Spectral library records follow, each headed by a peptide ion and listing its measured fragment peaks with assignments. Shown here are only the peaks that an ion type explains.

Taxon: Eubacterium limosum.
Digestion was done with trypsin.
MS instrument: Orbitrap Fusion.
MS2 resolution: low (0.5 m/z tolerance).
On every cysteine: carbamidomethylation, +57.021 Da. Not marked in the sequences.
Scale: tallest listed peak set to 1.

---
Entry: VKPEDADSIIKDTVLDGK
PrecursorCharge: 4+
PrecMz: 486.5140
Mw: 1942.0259
ms2:
  204.2: 0.21  # y2
  228.1: 0.16  # b2
  319.2: 0.16  # y3
  320.7: 0.08  # b6++
  378.3: 0.29  # b7++
  414.3: 0.06  # y4-H2O
  432.3: 1.00  # y4
  433.3: 0.21  # y4 M+1
  469.4: 0.17  # b9-H2O++
  478.5: 0.17  # b9++
  495.0: 0.75  # y9++
  531.4: 0.07  # y5
  551.6: 0.32  # y10++
  569.2: 0.09  # b5
  572.8: 0.57  # y16+++
  595.1: 0.68  # y11++
  640.4: 0.07  # b6
  643.5: 0.08  # y12-H2O++
  652.6: 0.41  # y12++
  656.3: 0.06  # b12++
  688.2: 0.08  # y13++
  698.1: 0.55  # b13-H2O++
  707.1: 0.89  # b13++
  747.5: 0.31  # y7
  748.5: 0.06  # y7 M+1
  755.5: 0.12  # b7
  756.6: 0.62  # b14++
Match probability: 99%

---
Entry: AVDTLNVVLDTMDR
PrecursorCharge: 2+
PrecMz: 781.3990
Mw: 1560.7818
ms2:
  500.4: 0.21  # b5
  522.2: 0.20  # y4
  614.4: 0.10  # b6
  637.4: 0.69  # y5
  638.5: 0.20  # y5 M+1
  685.4: 0.17  # a7
  695.4: 0.12  # b7-H2O
  696.5: 0.33  # y12++
  713.4: 0.33  # b7
  733.3: 0.11  # y6-NH3
  746.3: 0.36  # y13++
  750.4: 0.62  # y6
  751.4: 0.37  # y6 M+1
  772.7: 0.98  # precursor-H2O++
  795.5: 0.20  # b8-NH3
  812.4: 0.34  # b8
  849.5: 1.00  # y7
  850.5: 0.56  # y7 M+1
  925.5: 0.47  # b9
  948.5: 0.23  # y8
  1062.7: 0.58  # y9
  1063.6: 0.28  # y9 M+1
  1276.8: 0.10  # y11
Match probability: 99%

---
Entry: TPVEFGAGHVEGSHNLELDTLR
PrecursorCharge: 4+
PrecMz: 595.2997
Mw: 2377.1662
ms2:
  298.2: 0.09  # b3
  389.2: 0.13  # y3
  427.2: 0.08  # b4
  448.8: 0.23  # b9++
  469.5: 0.09  # b14+++
  504.3: 0.19  # y4
  507.5: 1.00  # b15+++
  545.1: 0.50  # b16+++
  588.3: 0.39  # b17+++
  602.5: 0.15  # y17+++
  617.4: 0.37  # y5
  618.3: 0.11  # y5 M+1
  628.0: 0.11  # y11++
  651.4: 0.70  # y18+++
  664.2: 0.19  # b19+++
  692.5: 0.18  # y12++
  694.6: 0.71  # y19+++ or b14-H2O++
  703.5: 0.15  # b14++
  741.7: 0.20  # y13++
  746.4: 0.53  # y6
  747.4: 0.20  # y6 M+1
  760.5: 0.07  # b15++
  859.4: 0.14  # y7
  860.5: 0.06  # y7 M+1
  973.5: 0.06  # y8
  976.8: 0.09  # y18++
Match probability: 99%